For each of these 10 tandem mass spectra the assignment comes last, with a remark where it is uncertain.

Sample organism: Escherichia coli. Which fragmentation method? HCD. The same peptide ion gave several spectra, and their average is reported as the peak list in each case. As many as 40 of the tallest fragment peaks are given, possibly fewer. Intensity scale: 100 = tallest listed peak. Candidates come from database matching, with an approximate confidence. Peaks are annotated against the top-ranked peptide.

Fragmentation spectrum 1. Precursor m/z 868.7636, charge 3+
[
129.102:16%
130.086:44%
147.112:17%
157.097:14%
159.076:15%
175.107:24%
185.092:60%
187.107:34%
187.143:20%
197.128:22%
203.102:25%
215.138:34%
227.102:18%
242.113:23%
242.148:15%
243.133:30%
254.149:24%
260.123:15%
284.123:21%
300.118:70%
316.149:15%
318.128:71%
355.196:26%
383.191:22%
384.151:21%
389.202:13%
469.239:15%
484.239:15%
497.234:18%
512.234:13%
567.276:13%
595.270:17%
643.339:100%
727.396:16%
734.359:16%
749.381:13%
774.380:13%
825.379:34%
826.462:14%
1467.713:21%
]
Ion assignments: y2+ at 242.148, y7-H2O++ at 355.196, y7+ at 727.396, y8+ at 826.462
Candidates, best first:
  ER[Label:13C(6)15N(4)]QEQQEQEAAELQAVTAIAEGR[Label:13C(6)15N(4)], 0.60
  another sequence or form, 0.40

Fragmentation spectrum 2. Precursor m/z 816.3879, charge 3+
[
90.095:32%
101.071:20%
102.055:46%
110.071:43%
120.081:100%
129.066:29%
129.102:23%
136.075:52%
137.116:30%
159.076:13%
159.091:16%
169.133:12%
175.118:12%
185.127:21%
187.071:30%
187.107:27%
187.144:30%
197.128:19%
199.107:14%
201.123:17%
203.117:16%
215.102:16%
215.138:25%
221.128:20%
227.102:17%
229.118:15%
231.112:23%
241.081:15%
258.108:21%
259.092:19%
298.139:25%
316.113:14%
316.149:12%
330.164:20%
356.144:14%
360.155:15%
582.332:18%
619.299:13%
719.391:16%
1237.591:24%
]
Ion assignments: a2+ at 101.071, E immonium at 102.055, H immonium at 110.071, F immonium at 120.081, b2+ at 129.066, Y immonium at 136.075, y1-H2O+ at 137.116, b3+ at 258.108, DVT-H2O internal at 298.139, GEE internal at 316.113, DVT internal at 316.149, TID internal at 330.164, PEE internal at 356.144, y5+ at 582.332, y10++ at 619.299, y6+ at 719.391, y10+ at 1237.591
Candidates, best first:
  AGEEFTIDVTFPEEYHAENLK[Label:13C(6)15N(2)], 0.90
PTMs: a heavy SILAC label on K21
Monoisotopic mass: 2446.1420 Da
From protein: Trigger factor (tig, P0A850)
Location: 207-227
Species: Escherichia coli
Stretches of unproven order: A1-G2, E4-F11, P12-Y15, A17-K21

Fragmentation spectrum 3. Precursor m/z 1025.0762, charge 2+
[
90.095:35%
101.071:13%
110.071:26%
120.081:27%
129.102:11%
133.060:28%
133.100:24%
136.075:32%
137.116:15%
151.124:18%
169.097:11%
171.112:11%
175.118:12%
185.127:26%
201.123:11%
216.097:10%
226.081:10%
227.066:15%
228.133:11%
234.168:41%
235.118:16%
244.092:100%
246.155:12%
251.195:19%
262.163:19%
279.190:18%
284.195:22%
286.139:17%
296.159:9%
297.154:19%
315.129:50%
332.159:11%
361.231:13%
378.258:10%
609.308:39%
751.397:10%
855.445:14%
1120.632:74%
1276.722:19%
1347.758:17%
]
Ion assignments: Q immonium at 101.071
Candidates, best first:
  K[Carbamyl]VVADIAGVPAQINIAEVR[Carbamyl], 0.60
  another sequence or form, 0.40

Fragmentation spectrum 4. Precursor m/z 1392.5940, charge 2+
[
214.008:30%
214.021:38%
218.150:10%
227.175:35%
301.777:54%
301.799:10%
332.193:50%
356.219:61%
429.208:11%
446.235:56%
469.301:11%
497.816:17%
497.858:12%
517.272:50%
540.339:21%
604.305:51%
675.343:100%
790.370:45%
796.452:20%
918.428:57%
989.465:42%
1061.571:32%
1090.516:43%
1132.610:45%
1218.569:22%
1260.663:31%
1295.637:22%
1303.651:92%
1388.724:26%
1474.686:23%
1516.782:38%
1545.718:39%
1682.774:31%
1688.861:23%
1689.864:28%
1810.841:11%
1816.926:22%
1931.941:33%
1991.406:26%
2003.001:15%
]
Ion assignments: y2+ at 218.150, y3+ at 332.193, y4-NH3+ at 429.208, y4+ at 446.235, y5+ at 517.272, y6+ at 604.305, y7+ at 675.343, y8+ at 790.370, y10+ at 918.428, y11+ at 989.465
Candidates, best first:
  LMEIAQQQH[Phospho]AQQQT[Phospho]AGADASANNAK, 0.90
PTMs: phosphorylation on H9 and phosphorylation on T14
Monoisotopic mass: 2783.1735 Da
From protein: Chaperone protein DnaK (dnaK, P0A6Y8)
Location: 598-622
Species: Escherichia coli
Stretches of unproven order: L1-T14, G16-A17, A24-K25

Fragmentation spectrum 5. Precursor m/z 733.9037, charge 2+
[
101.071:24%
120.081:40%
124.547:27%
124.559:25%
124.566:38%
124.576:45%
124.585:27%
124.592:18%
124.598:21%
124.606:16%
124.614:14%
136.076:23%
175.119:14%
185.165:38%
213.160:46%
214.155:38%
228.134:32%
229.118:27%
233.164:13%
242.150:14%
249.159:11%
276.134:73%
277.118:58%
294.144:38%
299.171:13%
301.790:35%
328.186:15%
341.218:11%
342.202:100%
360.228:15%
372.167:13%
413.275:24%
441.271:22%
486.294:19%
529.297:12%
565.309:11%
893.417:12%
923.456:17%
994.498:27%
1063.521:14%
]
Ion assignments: F immonium at 120.081, Y immonium at 136.076, y1+ at 175.119, a2+ at 185.165, b2+ at 213.160, b3+ at 360.228, y4+ at 565.309, y8+ at 923.456, y9+ at 994.498
Candidates, best first:
  VLFIAATADNYLR, 0.99
PTMs: none
Monoisotopic mass: 1465.7929 Da
From protein: Quinoprotein glucose dehydrogenase (gcd, P15877)
Location: 722-734
Species: Escherichia coli
Stretches of unproven order: V1-L2, A6-D9, N10-L12

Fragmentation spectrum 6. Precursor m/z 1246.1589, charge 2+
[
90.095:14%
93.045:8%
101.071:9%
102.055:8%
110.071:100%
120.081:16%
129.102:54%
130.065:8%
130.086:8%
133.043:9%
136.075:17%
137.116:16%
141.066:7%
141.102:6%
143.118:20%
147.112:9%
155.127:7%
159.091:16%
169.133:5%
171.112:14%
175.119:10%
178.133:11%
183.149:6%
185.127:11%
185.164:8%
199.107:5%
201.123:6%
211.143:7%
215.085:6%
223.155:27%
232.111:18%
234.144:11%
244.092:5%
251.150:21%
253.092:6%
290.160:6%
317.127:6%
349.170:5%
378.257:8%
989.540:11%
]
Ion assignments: E immonium at 102.055, H immonium at 110.071, y1-H2O+ at 129.102, y1-NH3+ at 130.086, y1+ at 147.112, W immonium at 159.091, a2+ at 223.155, y2+ at 234.144, b2+ at 251.150, b3-H2O+ at 290.160, y3+ at 349.170
Candidates, best first:
  HLGVEASLK[Label:13C(6)15N(2)]PTKWDGMLASLDSK, 0.60
  another sequence or form, 0.40

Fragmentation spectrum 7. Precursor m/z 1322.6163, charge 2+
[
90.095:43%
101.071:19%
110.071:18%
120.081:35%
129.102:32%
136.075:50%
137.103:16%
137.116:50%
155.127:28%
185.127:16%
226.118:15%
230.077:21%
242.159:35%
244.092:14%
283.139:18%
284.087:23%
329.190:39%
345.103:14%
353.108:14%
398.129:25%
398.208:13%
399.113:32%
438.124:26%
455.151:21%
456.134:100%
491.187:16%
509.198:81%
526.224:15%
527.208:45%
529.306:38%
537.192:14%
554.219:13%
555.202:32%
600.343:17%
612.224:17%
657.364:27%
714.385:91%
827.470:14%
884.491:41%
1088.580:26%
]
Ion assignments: a1+ at 101.071, F immonium at 120.081, Y immonium at 136.075, y1-H2O+ at 137.116, y1+ at 155.127, AI internal at 185.127, GDG internal at 230.077, y2+ at 242.159, y3+ at 329.190, b4-NH3+ at 398.129, y4-H2O+ at 398.208, b5-NH3+ at 455.151, y5+ at 529.306, b6-NH3+ at 554.219, y6+ at 600.343, y7+ at 657.364, y8+ at 714.385, y9+ at 827.470, y10+ at 884.491, y12+ at 1088.580
Candidates, best first:
  QNGDGVGGSITYDYEGFGIGGAISSSK[Label:13C(6)15N(2)], 0.90
PTMs: a heavy SILAC label on K27
Monoisotopic mass: 2643.2180 Da
From protein: Outer membrane porin C (ompC, P06996)
Location: 196-222
Species: Escherichia coli
Stretches of unproven order: Q1-E15, G16-F17, I23-S24

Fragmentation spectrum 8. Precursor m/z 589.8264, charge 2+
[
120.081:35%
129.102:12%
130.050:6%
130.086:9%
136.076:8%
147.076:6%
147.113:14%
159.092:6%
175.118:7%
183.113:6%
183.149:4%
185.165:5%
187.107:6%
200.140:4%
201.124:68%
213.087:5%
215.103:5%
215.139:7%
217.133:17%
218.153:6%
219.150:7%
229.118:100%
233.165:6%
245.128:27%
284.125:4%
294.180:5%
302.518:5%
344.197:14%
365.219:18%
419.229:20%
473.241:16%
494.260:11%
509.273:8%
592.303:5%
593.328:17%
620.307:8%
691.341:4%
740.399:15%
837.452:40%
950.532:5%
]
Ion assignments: F immonium at 120.081, y1-H2O+ at 129.102, y1-NH3+ at 130.086, y1+ at 147.113, y2-H2O+ at 200.140, a2+ at 201.124, PF-CO internal at 217.133, b2+ at 229.118, PF internal at 245.128, PFV internal at 344.197, y3+ at 365.219, y7++ at 419.229, PFVE internal at 473.241, y4+ at 494.260, y5+ at 593.328, PFVEF internal at 620.307, PFVEFA internal at 691.341, y6+ at 740.399, y7+ at 837.452, y8+ at 950.532
Candidates, best first:
  VELPFVEFAK, 0.99
PTMs: none
Monoisotopic mass: 1177.6383 Da
From protein: RepFIB replication protein A (repB, Q57154)
Location: 101-110
Species: Escherichia coli
Stretches of unproven order: V1-E2, F8-A9

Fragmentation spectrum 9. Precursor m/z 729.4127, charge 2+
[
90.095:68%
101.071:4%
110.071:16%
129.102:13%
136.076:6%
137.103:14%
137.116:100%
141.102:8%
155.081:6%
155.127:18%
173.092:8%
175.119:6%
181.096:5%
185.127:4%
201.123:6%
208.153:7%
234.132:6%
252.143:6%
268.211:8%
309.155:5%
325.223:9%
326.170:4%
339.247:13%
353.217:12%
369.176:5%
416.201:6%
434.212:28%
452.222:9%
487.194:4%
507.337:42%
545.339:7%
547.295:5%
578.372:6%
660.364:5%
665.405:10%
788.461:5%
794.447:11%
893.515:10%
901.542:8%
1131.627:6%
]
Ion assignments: y1-H2O+ at 137.116, y1+ at 155.127, a2+ at 173.092, y2+ at 268.211, y3+ at 339.247, PAAL internal at 353.217, b4-H2O+ at 434.212, b4+ at 452.222, y5+ at 507.337, b5-H2O+ at 547.295, y6+ at 578.372, y7+ at 665.405, y8+ at 794.447, y9+ at 893.515
Candidates, best first:
  EAK[Label:13C(6)15N(2)]DLVESAPAALK[Label:13C(6)15N(2)], 0.99
PTMs: a heavy SILAC label on K3 and a heavy SILAC label on K14
Monoisotopic mass: 1456.8108 Da
From protein: Large ribosomal subunit protein bL12 (rplL, P0A7K2)
Location: 83-96
Species: Escherichia coli
Stretches of unproven order: E1-D4, P10-A11

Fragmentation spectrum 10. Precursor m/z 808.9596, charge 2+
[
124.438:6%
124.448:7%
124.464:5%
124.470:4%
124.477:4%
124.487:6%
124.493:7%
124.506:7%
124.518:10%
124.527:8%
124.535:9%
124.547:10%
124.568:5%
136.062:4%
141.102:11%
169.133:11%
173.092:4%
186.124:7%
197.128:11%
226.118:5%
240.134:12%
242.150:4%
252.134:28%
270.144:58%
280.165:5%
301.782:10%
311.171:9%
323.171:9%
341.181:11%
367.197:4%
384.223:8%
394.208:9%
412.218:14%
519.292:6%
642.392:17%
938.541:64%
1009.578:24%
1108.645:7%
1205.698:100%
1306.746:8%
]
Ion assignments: P[Dimethyl]A-CO internal at 169.133, AT internal at 173.092, P[Dimethyl]A internal at 197.128, QP internal at 226.118, b3+ at 240.134, PAT-H2O internal at 252.134, PAT internal at 270.144, b4+ at 311.171, APAT internal at 341.181, a5+ at 384.223, b5-H2O+ at 394.208, b5+ at 412.218, b6-H2O+ at 519.292, y6+ at 642.392, y9+ at 938.541, y10+ at 1009.578, y12+ at 1205.698, y13+ at 1306.746
Candidates, best first:
  AAPATP[Dimethyl]AAPAQPGLLSR, 0.90
PTMs: dimethylation on P6
Monoisotopic mass: 1615.9046 Da
From protein: Ribonuclease E (rne, P21513)
Location: 557-573
Species: Escherichia coli
Stretches of unproven order: A1-P3, P6-A7, P9-Q11, P12-R17